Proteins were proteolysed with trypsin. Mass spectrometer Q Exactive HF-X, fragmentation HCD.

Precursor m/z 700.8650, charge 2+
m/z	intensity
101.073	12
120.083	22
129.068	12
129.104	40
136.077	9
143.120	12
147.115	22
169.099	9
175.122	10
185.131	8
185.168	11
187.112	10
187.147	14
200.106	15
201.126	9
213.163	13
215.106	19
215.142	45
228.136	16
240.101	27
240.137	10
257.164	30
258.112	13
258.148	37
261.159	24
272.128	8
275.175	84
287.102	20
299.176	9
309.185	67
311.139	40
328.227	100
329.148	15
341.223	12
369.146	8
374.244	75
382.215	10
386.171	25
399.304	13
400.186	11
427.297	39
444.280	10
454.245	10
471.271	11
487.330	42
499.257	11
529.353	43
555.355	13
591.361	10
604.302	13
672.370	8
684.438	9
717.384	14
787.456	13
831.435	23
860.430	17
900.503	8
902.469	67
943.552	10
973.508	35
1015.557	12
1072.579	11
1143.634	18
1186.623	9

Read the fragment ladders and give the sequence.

The neutral mass of the precursor (m/z 700.8650, 2+) is 1399.715 Da.

In the y series, reading runs from the C-terminus and begins at water plus a proton (19.018):
y1 147.115: +128.097 = K
y2 261.159: +114.044 = N
y3 374.244: +113.085 = L/I
y5 604.302: +230.058 = a mass that would fit D + D
y6 717.384: +113.082 = L/I
y7 831.435: +114.051 = N
y8 902.469: +71.034 = A
y9 1015.557: +113.088 = L/I
y11 1186.623: +171.066 = a gap that could be G + N
The gap from the last y ion to the whole peptide (MH+) is 214.10, which corresponds to a gap that could be D + V

b ladder, read from the N-terminal end, beginning with a proton (1.007):
b2 215.106: +214.099 = a gap that could be D + V
b3 272.128: +57.022 = G
b4 386.171: +114.043 = N
b5 499.257: +113.086 = L/I

These steps get as far as <gap 214.099>GNLANL<gap 230.058>LNK, leaving the gaps open. I and L are not distinguished.

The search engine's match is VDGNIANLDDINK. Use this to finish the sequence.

Gap 214.099 -> VD (214.095)
Gap 230.058 -> DD (230.054)
Calculated mass 1399.694 Da; observed 1399.715 Da.

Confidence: 0.99
Annotation: 129.104 [y1-H2O], 147.115 [y1], 187.112 [a2], 215.106 [b2], 261.159 [y2], 272.128 [b3], 287.102 [int DGN], 299.176 [int NIA], 369.146 [b4-NH3], 374.244 [y3], 386.171 [b4], 400.186 [int DGNI], 499.257 [b5], 604.302 [y5], 717.384 [y6], 831.435 [y7], 902.469 [y8], 1015.557 [y9], 1186.623 [y11]